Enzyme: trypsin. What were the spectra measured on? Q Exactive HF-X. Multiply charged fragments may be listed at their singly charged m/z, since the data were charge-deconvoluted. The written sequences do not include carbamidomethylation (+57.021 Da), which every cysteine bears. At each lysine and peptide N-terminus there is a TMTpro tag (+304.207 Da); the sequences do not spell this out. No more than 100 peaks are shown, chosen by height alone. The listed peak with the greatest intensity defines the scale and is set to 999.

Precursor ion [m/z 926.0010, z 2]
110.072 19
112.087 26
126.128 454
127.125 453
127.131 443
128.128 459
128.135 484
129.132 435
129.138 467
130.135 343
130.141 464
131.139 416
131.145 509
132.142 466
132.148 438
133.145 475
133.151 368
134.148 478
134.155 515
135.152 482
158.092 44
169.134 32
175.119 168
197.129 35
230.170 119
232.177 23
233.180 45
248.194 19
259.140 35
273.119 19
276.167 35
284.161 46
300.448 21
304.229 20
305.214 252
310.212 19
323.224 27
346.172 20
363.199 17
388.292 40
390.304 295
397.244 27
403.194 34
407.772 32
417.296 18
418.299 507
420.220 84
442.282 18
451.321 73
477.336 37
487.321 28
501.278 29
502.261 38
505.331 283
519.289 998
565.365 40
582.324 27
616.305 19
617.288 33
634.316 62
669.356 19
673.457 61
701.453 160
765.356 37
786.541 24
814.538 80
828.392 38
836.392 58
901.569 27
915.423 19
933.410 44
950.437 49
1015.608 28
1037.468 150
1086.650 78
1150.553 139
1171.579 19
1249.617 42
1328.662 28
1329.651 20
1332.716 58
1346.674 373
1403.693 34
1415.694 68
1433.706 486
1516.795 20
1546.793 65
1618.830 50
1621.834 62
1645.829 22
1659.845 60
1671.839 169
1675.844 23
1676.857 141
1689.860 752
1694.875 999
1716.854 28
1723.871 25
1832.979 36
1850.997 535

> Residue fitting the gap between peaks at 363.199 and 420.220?
The step is 57.021; glycine (G) has residue mass 57.021 and matches it.

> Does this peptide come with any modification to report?
Negative.

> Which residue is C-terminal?
It is arginine (R).

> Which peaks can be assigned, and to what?
175.119 (y1 +R), 276.167 (y2 +T), 363.199 (y3 +S), 420.220 (y4 +G), 519.289 (y5 +V), 634.316 (y6 +D), 765.356 (y7 +M), 836.392 (y8 +A), 950.437 (y9 +N), 1037.468 (y10 +S), 1150.553 (y11 +L), 1249.617 (y12 +V), 1346.674 (y13 +P), 1433.706 (y14 +S), 418.299 (b1 +I), 505.331 (b2 +S), 701.453 (b4 +PV), 814.538 (b5 +L), 901.569 (b6 +S), 1015.608 (b7 +N), 1086.650 (b8 +A), 1332.716 (b10 +MD), 158.092 (y1-NH3), 259.140 (y2-NH3), 346.172 (y3-NH3), 403.194 (y4-NH3), 501.278 (y5-H2O), 502.261 (y5-NH3), 616.305 (y6-H2O), 617.288 (y6-NH3), 933.410 (y9-NH3), 1328.662 (y13-H2O), 1415.694 (y14-H2O), 487.321 (b2-H2O), 1659.845 (b14-NH3), 390.304 (a1), 477.336 (a2), 673.457 (a4), 786.541 (a5), 1850.997 (precursor), 169.134 (internal PV-CO), 197.129 (internal PV), 273.119 (internal SNA), 284.161 (internal SPV), 310.212 (internal PVL), 397.244 (internal SPVL), 582.324 (internal PVLSNA), 112.087 (imm. R-NH3), 305.214 (intact tag), 126.128 (tag reporter), 127.125 (tag reporter), 127.131 (tag reporter), 128.128 (tag reporter), 128.135 (tag reporter), 129.132 (tag reporter), 129.138 (tag reporter), 130.135 (tag reporter), 130.141 (tag reporter), 131.139 (tag reporter), 131.145 (tag reporter), 132.142 (tag reporter), 132.148 (tag reporter), 133.145 (tag reporter), 133.151 (tag reporter), 134.148 (tag reporter), 134.155 (tag reporter), 135.152 (tag reporter)

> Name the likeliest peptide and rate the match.
ISPVLSNAMDVGSTR - 0.99